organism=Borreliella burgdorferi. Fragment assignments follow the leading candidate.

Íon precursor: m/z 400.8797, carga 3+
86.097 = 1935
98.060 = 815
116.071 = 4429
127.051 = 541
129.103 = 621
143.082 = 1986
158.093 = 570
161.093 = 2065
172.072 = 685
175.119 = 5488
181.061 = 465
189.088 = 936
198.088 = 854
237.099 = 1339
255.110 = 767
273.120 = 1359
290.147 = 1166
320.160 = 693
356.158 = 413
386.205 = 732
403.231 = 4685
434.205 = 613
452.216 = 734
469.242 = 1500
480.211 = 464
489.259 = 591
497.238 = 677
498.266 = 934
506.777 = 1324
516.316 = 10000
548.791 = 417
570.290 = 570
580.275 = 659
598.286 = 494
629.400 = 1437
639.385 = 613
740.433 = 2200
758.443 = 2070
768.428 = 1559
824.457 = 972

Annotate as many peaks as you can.
175.119 [y1+], 290.147 [y2+], 403.231 [y3+], 516.316 [y4+], 570.290 [b5+], 158.093 [y1-NH3+], 273.120 [y2-NH3+], 386.205 [y3-NH3+], 86.097 [imm(L/I)]

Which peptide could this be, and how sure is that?
1. (+42.01)-SLNNVDLIN(+0.98)R, probability 0.99